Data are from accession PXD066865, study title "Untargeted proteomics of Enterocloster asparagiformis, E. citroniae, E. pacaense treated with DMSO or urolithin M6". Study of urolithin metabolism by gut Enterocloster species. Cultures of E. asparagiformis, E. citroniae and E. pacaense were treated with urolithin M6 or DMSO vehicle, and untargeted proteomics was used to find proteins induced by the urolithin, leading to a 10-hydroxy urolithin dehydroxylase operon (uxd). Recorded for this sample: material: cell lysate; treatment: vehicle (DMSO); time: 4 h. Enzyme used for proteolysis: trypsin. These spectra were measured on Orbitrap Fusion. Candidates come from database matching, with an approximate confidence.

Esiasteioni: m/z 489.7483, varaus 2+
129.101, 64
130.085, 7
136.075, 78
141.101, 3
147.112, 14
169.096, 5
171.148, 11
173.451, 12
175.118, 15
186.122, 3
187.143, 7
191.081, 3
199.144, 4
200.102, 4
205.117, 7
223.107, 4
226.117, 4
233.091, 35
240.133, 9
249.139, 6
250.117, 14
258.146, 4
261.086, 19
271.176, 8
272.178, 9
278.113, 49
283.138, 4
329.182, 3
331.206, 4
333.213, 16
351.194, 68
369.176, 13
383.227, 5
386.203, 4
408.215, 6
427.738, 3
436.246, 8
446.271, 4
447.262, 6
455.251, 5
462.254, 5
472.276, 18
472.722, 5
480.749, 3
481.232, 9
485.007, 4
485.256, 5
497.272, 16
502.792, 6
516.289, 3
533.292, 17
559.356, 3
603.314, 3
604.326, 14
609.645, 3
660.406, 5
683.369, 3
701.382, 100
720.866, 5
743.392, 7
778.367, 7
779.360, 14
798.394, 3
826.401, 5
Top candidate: YNPAAEK(cm)K (0.75)
Measured neutral mass: 977.482 Da
Identified fragments:
147.112	y1+
333.213	y2+
462.254	y3+
533.292	y4+
604.326	y5+
701.382	y6+
351.194	y6++
408.215	y7++
278.113	b2+
129.101	y1-H2O+
130.085	y1-NH3+
258.146	y4-H2O++
683.369	y6-H2O+
798.394	y7-NH3+
261.086	b2-NH3+
250.117	a2+
481.232	parent-NH3++
141.101	internal-PA-CO
169.096	internal-PA
240.133	internal-PAA
283.138	internal-NPA
369.176	internal-PAAE
136.075	imm. Y